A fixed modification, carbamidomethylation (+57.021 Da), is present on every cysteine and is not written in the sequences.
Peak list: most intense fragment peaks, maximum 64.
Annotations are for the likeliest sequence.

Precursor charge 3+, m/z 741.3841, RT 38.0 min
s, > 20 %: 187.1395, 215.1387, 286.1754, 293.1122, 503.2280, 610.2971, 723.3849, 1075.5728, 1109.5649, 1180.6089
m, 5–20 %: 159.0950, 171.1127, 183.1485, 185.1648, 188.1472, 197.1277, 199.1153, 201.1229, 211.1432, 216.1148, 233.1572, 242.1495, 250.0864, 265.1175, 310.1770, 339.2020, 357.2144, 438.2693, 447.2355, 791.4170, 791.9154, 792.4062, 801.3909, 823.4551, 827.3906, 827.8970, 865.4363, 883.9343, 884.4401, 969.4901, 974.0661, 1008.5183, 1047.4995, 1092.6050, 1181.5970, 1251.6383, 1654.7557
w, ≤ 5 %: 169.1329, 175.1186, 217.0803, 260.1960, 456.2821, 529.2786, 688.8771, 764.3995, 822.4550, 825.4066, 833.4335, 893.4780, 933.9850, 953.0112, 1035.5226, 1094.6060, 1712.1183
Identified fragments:
b2-18: 197.1277
b2: 215.1387
int AAV: 242.1495
b3: 286.1754
y2: 310.1770
b4-18: 339.2020
b4: 357.2144
b5-18: 438.2693
y3: 447.2355
b5: 456.2821
y4: 610.2971
y5: 723.3849
y6: 822.4550
y15^2: 827.3906
y15^2+i: 827.8970
y16^2: 883.9343
y16^2+i: 884.4401
y7: 893.4780
y8: 1008.5183
y9: 1109.5649
y10: 1180.6089
y11: 1251.6383
Suggested sequence: TLAAVLGSEEAATDAVIYHYK
Match confidence: near certain
Explained intensity: 41%
From protein: (wild Malaysian banana) hypothetical protein (GSMUA_253350.1, A0A804IZJ2)
Protein positions: 61-81
Order not fixed by the main ion series: T1-L2, G7-E10, Y20-K21

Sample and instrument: Taxonomy: Musa AAB Group. Conditions of this sample: material: fruit pulp; extract: phenol extraction, ammonium acetate precipitation, tryptic digest. Proteolytic enzyme: trypsin. Which instrument? Q Exactive.